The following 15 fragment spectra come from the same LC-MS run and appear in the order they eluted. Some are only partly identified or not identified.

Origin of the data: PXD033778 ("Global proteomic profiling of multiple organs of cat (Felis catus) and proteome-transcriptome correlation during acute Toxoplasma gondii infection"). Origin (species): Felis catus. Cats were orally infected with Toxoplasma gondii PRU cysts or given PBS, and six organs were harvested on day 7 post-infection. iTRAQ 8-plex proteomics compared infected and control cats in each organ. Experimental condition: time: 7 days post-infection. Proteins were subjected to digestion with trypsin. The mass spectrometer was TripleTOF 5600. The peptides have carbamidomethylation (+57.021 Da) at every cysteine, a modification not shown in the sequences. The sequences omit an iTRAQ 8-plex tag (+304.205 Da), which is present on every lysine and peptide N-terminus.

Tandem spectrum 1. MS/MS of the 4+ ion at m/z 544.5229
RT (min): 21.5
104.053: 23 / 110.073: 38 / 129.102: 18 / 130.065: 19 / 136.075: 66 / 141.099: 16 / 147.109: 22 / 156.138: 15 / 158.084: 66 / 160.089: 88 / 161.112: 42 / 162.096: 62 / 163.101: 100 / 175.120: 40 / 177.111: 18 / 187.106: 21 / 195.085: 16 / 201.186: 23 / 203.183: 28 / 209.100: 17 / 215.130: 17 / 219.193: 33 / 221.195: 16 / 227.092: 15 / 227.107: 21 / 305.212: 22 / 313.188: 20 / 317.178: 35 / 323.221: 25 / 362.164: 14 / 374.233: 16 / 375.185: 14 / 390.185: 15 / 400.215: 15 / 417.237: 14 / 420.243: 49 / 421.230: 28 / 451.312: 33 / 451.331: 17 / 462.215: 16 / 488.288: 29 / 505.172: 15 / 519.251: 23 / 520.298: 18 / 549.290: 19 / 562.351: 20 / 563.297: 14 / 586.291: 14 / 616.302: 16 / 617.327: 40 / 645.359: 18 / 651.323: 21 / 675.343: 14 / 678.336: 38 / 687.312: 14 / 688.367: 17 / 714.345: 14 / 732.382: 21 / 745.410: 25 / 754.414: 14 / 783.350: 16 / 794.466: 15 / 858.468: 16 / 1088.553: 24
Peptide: DPSQIDNNEPYM(ox)K, 0.90
Marked peaks:
- 104.05: Imm-M
- 136.08: Imm-Y
- 305.21: intact tag
- 420.24: b1+
- 421.23: y4-NH3++
- 451.31: y1+
- 732.38: b4+
- 858.47: y4+

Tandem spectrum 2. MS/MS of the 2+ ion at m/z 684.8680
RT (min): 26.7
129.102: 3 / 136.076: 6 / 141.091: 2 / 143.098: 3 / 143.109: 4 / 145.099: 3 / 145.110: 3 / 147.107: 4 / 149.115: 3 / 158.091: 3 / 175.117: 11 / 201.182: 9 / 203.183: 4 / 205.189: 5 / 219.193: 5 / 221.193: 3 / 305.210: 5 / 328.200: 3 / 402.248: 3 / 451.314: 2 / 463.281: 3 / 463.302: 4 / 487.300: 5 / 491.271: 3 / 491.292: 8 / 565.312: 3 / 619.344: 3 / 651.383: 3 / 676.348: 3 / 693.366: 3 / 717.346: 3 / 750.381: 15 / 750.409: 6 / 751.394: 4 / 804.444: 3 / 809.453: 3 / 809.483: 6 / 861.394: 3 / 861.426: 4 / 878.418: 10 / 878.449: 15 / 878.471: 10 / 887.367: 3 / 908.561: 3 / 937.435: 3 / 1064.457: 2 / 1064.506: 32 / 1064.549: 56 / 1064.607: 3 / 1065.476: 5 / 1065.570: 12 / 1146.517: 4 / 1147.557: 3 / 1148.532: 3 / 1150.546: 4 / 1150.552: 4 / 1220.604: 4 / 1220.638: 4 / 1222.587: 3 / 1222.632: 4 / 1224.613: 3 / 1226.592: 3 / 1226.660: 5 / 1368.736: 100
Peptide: WQGQYGGLR, 0.99
Marked peaks:
- 136.08: Imm-Y
- 158.09: y1-NH3+
- 175.12: y1+
- 328.20: y3-NH3+
- 402.25: y4+
- 463.30: a1+
- 491.29: b1+
- 565.31: y5+
- 619.34: b2+
- 676.35: prec-NH3++
- 693.37: y6+
- 750.38: y7+
- 804.44: b4+
- 861.43: y8-NH3+
- 878.45: y8+
- 1064.51: b7-NH3+
- 1368.74: prec+

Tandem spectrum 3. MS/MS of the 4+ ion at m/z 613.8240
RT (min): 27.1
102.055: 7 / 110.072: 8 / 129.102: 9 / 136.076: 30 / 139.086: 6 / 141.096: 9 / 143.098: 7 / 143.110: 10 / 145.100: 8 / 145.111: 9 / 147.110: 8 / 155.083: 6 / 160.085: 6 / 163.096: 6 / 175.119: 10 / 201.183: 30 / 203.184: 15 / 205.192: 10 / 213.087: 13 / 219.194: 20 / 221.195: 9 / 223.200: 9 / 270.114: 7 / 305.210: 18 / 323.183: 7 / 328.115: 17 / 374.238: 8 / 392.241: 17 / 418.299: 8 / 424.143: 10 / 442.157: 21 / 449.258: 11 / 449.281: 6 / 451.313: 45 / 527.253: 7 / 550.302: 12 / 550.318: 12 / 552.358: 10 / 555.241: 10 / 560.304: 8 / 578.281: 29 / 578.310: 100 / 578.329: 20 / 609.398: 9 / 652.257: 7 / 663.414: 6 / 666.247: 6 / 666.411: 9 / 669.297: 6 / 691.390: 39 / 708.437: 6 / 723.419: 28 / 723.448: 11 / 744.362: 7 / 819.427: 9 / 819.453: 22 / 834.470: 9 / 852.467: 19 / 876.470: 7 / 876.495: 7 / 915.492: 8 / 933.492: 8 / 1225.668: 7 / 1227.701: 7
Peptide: SGELQGGPDDNLIEGGGTK, 0.99
Marked peaks:
- 102.06: Imm-E
- 213.09: internal PD
- 305.21: intact tag
- 328.12: internal PDD
- 392.24: b1+
- 442.16: internal PDDN
- 449.26: b2+
- 451.31: y1+
- 550.32: a3+
- 552.36: y2+
- 555.24: internal PDDNL
- 560.30: b3-H2O+
- 578.31: b3+
- 609.40: y3+
- 666.41: y4+
- 691.39: b4+
- 723.42: y5+
- 819.45: b5+
- 834.47: y6-H2O+
- 852.47: y6+
- 876.47: b6+
- 915.49: b7-H2O+
- 933.49: b7+

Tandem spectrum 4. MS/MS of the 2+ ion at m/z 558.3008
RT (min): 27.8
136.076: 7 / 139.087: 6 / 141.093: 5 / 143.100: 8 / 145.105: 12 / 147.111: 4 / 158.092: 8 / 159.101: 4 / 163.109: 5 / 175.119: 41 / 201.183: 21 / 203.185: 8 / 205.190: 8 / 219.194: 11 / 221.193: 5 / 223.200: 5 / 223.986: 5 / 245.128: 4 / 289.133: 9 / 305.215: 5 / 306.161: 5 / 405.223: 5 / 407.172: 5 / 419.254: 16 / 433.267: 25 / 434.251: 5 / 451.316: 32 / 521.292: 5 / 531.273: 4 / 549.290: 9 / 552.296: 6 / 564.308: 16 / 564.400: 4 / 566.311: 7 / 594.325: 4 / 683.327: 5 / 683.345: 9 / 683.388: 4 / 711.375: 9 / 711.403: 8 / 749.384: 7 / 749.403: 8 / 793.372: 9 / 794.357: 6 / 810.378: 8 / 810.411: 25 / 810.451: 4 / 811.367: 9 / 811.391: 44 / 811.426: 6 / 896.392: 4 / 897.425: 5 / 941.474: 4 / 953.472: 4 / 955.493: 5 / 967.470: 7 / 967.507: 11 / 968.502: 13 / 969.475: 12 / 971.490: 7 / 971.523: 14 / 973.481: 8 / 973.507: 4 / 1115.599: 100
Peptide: MAGFMVR, 0.90
Marked peaks:
- 158.09: y1-NH3+
- 175.12: y1+
- 405.22: y3+
- 549.29: prec-H2O++
- 552.30: y4+
- 564.31: b3+
- 711.38: b4+
- 941.47: b6+
- 1115.60: prec+

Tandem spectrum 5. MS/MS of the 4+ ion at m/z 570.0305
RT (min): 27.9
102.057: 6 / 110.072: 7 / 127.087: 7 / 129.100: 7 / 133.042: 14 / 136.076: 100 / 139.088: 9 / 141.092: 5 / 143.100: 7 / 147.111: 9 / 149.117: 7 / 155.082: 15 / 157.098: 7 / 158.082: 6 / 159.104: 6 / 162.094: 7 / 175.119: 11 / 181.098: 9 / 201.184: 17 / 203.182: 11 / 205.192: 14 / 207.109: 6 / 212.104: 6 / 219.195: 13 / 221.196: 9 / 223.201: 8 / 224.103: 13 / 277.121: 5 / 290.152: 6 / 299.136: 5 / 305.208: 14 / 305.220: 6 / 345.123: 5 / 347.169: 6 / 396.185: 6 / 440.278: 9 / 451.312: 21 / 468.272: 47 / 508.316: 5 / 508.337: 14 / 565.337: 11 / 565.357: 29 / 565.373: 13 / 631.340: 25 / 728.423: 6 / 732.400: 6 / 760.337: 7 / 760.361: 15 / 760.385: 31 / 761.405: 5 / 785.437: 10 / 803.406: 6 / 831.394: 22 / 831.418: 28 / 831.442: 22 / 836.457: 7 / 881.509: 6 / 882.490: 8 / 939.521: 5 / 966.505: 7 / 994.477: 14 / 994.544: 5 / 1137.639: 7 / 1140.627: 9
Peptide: YYEAYCPSGPGYGGK, 0.99
Marked peaks:
- 127.09: internal GP-CO
- 133.04: Imm-C(cam)
- 136.08: Imm-Y
- 155.08: internal GP
- 212.10: internal GPG
- 299.14: internal SGPG
- 345.12: internal CPS
- 396.19: internal PSGPG
- 440.28: a1+
- 451.31: y1+
- 468.27: b1+
- 508.34: y2+
- 565.36: y3+
- 631.34: b2+
- 728.42: y4+
- 732.40: a3+
- 760.39: b3+
- 785.44: y5+
- 831.42: b4+
- 882.49: y6+
- 939.52: y7+
- 994.48: b5+

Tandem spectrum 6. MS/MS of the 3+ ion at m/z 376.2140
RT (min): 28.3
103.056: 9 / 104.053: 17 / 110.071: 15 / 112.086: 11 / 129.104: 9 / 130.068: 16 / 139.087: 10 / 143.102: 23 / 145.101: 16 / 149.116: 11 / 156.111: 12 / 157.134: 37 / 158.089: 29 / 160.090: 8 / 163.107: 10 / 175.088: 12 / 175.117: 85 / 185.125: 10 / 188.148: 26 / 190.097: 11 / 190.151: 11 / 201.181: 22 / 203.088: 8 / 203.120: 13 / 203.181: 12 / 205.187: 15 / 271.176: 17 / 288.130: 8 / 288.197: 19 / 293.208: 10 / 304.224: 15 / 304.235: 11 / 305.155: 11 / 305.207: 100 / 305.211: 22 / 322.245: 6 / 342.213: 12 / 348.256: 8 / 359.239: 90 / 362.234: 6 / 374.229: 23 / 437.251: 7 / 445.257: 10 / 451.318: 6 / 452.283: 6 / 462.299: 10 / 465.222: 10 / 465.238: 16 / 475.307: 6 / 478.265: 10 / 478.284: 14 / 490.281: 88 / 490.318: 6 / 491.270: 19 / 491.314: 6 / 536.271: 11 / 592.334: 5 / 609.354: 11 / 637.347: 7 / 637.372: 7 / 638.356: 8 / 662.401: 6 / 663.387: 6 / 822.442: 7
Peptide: CALGVFR, 0.70; alternatively ANFMAIR, 0.05; alternatively other, 0.25
Marked peaks under the best match:
- 112.09: Imm-R-NH3
- 158.09: y1-NH3+
- 175.12: y1+
- 305.16: y2-NH3+
- 305.21: intact tag
- 437.25: a1+
- 465.24: b1+
- 478.28: y4+
- 536.27: b2+
- 662.40: y6+

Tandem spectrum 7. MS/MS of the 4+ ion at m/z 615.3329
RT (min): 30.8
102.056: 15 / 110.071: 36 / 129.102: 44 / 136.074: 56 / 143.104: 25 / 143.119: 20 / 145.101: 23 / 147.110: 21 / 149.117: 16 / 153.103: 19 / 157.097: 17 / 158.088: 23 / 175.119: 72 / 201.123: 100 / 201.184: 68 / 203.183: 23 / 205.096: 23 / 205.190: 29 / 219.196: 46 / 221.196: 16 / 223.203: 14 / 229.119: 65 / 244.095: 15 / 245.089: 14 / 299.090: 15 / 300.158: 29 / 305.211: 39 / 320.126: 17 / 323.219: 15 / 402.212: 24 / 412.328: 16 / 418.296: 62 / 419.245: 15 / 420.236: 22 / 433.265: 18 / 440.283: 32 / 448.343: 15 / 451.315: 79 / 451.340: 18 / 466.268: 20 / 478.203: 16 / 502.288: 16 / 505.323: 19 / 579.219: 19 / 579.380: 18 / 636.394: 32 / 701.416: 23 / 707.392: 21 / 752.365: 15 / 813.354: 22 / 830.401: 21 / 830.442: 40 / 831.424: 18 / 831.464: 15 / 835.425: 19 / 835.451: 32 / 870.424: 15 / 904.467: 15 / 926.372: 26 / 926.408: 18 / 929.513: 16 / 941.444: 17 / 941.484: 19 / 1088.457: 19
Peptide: ISSDQLSSENLSSAVGQK, 0.90
Marked peaks:
- 102.06: Imm-E
- 305.21: intact tag
- 418.30: b1+
- 451.32: y1+
- 505.32: b2+
- 579.38: y2+
- 636.39: y3+
- 707.39: b4+
- 835.45: b5+

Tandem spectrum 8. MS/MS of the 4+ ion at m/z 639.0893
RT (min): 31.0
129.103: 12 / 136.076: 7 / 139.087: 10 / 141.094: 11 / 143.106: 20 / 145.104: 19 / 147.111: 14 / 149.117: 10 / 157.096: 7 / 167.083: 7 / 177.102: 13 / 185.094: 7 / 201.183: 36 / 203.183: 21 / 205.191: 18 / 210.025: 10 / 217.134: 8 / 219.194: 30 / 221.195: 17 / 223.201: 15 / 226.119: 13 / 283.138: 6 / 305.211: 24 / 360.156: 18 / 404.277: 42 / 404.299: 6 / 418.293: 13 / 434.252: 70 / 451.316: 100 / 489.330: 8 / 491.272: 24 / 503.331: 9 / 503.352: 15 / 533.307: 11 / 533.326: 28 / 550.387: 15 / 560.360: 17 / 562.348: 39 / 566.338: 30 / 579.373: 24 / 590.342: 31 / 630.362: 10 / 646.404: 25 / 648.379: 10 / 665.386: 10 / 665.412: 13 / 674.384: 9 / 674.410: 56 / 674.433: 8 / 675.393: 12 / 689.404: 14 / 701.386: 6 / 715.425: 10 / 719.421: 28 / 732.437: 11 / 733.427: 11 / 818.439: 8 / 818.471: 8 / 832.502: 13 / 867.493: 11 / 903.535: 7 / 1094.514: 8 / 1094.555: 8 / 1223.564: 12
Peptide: VVGNPFDSQTEQGPQVDK, 0.90
Marked peaks:
- 283.14: internal QGP
- 305.21: intact tag
- 360.16: internal PFD
- 404.28: b1+
- 451.32: y1+
- 503.35: b2+
- 560.36: b3+
- 566.34: y2+
- 648.38: y3-NH3+
- 665.41: y3+
- 674.41: b4+

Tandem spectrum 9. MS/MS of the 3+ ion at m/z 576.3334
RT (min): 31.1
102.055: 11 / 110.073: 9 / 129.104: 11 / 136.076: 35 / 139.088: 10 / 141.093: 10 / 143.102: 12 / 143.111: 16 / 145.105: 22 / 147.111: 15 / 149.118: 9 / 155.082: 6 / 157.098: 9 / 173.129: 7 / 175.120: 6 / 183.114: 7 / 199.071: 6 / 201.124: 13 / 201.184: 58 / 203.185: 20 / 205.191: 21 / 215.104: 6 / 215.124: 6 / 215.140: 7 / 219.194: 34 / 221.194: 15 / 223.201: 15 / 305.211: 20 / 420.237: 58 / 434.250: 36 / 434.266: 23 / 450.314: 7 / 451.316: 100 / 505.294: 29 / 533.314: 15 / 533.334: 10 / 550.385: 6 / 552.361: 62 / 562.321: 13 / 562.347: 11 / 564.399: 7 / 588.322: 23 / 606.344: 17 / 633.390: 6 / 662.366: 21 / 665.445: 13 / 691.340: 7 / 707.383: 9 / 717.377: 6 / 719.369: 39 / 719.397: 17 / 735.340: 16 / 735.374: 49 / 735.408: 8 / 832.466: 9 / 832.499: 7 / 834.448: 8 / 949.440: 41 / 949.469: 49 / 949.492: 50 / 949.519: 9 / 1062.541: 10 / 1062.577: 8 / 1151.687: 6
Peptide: EATEVDLLTK, 0.90
Marked peaks:
- 102.06: Imm-E
- 305.21: intact tag
- 434.25: b1+
- 451.32: y1+
- 505.29: b2+
- 552.36: y2+
- 588.32: b3-H2O+
- 606.34: b3+
- 665.45: y3+
- 707.38: a4+
- 717.38: b4-H2O+
- 735.37: b4+
- 834.45: b5+
- 949.47: b6+
- 1062.58: b7+

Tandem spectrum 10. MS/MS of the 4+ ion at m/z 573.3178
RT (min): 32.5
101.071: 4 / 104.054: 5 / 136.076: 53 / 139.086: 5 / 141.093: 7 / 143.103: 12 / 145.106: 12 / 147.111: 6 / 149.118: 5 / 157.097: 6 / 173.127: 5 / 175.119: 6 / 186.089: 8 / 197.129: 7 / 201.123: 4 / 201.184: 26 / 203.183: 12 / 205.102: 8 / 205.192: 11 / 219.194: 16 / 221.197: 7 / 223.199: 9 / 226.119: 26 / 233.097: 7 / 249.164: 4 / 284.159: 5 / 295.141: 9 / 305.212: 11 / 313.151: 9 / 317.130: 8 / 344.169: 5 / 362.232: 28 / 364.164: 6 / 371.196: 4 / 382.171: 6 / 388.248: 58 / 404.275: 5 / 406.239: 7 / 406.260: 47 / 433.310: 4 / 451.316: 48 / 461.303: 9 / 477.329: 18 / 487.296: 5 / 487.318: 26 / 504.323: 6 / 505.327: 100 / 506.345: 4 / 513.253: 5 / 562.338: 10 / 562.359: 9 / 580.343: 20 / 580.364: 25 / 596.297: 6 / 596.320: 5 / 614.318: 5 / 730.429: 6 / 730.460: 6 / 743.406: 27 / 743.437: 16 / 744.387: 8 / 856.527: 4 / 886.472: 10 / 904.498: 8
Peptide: TVPQSSLTMGQLYEK, 0.99
Marked peaks:
- 101.07: Imm-Q
- 104.05: Imm-M
- 136.08: Imm-Y
- 173.13: internal SL-CO
- 197.13: internal VP
- 201.12: internal SL
- 205.10: internal TM-CO
- 226.12: internal PQ
- 233.10: internal TM
- 295.14: internal PQS-H2O
- 305.21: intact tag
- 313.15: internal PQS
- 406.26: b1+
- 451.32: y1+
- 477.33: a2+
- 487.32: b2-H2O+
- 505.33: b2+
- 562.36: y2-H2O+
- 580.36: y2+
- 730.43: b4+
- 904.50: b6+

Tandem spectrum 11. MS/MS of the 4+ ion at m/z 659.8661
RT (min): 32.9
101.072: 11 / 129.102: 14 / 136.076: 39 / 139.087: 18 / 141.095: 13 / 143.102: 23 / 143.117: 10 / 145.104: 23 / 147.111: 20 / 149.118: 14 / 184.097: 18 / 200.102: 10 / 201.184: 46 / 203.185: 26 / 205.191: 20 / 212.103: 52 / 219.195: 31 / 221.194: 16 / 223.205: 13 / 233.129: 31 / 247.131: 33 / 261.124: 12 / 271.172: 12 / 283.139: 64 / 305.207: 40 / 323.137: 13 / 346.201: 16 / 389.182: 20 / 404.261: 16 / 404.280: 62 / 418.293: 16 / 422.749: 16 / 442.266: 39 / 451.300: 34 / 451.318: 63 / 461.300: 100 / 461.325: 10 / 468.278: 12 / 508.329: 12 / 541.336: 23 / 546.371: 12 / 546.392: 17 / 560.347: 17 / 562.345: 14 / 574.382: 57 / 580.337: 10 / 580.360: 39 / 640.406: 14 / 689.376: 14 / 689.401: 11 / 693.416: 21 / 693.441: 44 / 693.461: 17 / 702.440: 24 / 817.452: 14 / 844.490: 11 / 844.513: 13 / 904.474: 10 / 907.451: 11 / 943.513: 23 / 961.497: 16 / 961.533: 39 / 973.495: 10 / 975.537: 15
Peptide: VGIQDSGPYQAQPNAILEK, 0.90
Marked peaks:
- 101.07: Imm-Q
- 136.08: Imm-Y
- 283.14: internal PNA
- 389.18: internal PYQ
- 404.28: b1+
- 451.32: y1+
- 461.30: b2+
- 546.39: a3+
- 562.35: y2-H2O+
- 574.38: b3+
- 580.36: y2+
- 693.44: y3+
- 702.44: b4+
- 943.51: b7-H2O+
- 961.53: b7+

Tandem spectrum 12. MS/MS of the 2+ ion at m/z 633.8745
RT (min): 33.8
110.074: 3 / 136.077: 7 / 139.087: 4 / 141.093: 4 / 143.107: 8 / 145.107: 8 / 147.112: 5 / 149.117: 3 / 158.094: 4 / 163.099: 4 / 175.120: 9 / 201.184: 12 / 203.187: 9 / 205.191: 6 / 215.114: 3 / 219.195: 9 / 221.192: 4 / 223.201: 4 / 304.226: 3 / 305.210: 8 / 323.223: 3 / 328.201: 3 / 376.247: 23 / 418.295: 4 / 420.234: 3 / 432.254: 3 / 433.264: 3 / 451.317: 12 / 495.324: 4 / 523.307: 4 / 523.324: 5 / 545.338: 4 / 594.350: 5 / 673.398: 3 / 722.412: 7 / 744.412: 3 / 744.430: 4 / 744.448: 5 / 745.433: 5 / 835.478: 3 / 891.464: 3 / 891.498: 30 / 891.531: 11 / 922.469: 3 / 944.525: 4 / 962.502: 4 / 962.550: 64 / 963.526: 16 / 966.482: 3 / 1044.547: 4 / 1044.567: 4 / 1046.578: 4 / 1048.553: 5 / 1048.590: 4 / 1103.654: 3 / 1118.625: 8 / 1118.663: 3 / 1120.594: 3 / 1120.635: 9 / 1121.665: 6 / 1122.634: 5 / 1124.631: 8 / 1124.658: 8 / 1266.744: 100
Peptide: AFAQLSLGR, 0.99
Marked peaks:
- 158.09: y1-NH3+
- 175.12: y1+
- 215.11: y2-NH3+
- 305.21: intact tag
- 328.20: y3-NH3+
- 376.25: b1+
- 432.25: y4+
- 495.32: a2+
- 523.32: b2+
- 545.34: y5+
- 594.35: b3+
- 673.40: y6+
- 722.41: b4+
- 744.43: y7+
- 835.48: b5+
- 891.50: y8+
- 1266.74: prec+

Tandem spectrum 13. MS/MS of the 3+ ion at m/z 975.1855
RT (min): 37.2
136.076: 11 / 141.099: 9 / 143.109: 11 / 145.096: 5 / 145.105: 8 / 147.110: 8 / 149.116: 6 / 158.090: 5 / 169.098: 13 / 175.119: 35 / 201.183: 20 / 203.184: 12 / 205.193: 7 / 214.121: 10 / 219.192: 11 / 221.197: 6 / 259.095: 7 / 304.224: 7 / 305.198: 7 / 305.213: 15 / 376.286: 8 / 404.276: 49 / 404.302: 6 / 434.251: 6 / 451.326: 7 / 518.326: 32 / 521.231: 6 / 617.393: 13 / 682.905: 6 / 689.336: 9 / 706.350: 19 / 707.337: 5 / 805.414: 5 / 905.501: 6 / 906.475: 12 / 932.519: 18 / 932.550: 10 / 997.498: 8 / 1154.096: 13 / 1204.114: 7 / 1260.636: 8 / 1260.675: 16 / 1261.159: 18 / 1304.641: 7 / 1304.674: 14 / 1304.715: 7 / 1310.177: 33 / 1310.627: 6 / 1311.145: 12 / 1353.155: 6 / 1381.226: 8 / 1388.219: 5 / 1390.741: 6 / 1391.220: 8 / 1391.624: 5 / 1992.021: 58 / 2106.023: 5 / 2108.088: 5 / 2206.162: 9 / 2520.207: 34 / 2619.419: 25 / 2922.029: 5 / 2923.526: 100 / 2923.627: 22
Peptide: VNVTVDYIRPASPATETVPAFSER, 0.90
Marked peaks:
- 136.08: Imm-Y
- 158.09: y1-NH3+
- 175.12: y1+
- 305.21: intact tag
- 376.29: a1+
- 404.28: b1+
- 518.33: b2+
- 521.23: y4-NH3+
- 617.39: b3+
- 682.91: b9++
- 689.34: y6-NH3+
- 706.35: y6+
- 805.41: y7+
- 906.48: y8+
- 932.55: b6+
- 1154.10: y21++
- 1260.64: y23++
- 1304.64: y12+
- 1992.02: y18+

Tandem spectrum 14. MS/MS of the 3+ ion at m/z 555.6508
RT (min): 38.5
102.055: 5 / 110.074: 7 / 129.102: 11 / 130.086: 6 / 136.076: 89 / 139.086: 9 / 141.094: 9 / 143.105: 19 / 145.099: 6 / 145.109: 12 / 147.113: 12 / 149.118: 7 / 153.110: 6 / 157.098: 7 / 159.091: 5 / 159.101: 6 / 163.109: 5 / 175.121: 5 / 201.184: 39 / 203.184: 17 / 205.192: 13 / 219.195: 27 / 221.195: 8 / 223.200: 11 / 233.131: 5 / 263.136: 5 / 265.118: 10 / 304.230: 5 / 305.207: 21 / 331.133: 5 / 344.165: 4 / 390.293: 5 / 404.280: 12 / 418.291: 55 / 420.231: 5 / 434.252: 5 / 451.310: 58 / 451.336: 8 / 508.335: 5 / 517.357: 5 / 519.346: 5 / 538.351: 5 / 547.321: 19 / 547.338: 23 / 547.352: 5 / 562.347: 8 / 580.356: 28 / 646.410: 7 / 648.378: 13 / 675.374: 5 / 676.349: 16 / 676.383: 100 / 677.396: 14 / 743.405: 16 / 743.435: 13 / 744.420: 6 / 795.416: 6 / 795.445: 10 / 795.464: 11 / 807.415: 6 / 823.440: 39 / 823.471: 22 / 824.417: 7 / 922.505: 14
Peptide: IEEFVYEK, 0.99
Marked peaks:
- 102.06: Imm-E
- 136.08: Imm-Y
- 263.14: internal VY
- 305.21: intact tag
- 390.29: a1+
- 418.29: b1+
- 451.31: y1+
- 519.35: a2+
- 547.34: b2+
- 562.35: y2-H2O+
- 580.36: y2+
- 648.38: a3+
- 676.38: b3+
- 743.44: y3+
- 795.45: a4+
- 823.44: b4+
- 922.51: b5+

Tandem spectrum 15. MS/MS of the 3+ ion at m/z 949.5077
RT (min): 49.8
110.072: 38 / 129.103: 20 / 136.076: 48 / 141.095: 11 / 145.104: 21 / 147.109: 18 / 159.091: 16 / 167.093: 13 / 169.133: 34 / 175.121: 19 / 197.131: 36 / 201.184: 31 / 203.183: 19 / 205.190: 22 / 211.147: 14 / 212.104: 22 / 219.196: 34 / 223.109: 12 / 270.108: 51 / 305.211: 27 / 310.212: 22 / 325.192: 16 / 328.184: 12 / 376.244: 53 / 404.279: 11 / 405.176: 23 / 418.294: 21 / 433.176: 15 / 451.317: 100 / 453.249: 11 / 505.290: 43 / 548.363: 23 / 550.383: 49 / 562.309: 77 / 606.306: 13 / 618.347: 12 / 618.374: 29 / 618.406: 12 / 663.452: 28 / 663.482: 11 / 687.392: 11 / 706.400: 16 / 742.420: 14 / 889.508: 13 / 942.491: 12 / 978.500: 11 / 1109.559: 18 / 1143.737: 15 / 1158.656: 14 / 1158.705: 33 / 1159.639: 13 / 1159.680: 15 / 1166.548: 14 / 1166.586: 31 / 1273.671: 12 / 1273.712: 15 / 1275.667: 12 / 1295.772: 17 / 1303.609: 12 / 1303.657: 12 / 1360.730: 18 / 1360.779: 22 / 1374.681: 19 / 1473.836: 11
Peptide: AADPTFAMGHAISNGLVLIGTGSSVR, 0.90
Marked peaks:
- 110.07: Imm-H
- 175.12: y1+
- 305.21: intact tag
- 376.24: b1+
- 562.31: b3+
- 889.51: y9+
- 1109.56: b8+
- 1158.71: y12+
- 1166.59: b9+
- 1303.66: b10+
- 1374.68: b11+